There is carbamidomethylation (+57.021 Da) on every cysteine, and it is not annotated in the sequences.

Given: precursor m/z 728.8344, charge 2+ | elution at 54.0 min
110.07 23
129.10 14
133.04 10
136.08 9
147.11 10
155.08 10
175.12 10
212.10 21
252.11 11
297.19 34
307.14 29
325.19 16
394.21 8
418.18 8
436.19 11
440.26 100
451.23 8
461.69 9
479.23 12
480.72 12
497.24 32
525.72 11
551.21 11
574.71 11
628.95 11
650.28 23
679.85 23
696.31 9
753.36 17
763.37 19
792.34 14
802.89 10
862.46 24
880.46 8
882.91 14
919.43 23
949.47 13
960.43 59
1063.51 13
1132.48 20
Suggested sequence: GPGLGDPAGGGT[+79.9663]PPAR (confidence 0.90)
Modifications: phosphorylation on T12 | Error: +2.4 ppm | Matched intensity: 56% | Cleavages seen: 7 of 15 | Protein: Voltage-dependent L-type calcium channel subunit beta-1 (CACNB1, Q02641) | Position in protein: 529-544 | Neutral mass: 1455.654 Da | Cleavage: one end was not made by the enzyme
Ions assigned: {"y4": 440.26, "y10": 960.43, "a4": 297.19, "b6": 497.24, "y10-H3PO4": 862.46, "b12-H3PO4": 919.43, "precursor-H3PO4²⁺": 679.85, "b3": 212.10, "y12": 1132.48, "b4": 325.19, "y8": 792.34, "y10²⁺": 480.72, "b6-H2O": 479.23, "b2": 155.08, "y1": 175.12}

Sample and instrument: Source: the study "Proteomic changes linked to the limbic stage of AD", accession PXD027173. Organism(s): Homo sapiens. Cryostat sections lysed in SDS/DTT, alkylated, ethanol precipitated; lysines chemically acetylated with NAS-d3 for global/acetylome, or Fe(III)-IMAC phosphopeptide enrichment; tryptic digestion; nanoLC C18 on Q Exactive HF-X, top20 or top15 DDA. Experimental condition: material: brain tissue, entorhinal cortex; clinical group: Alzheimer's disease (Braak stage III-IV); extract: Fe(III)-IMAC phosphopeptide enrichment. Cleaved with trypsin. Fragmentation was done with HCD.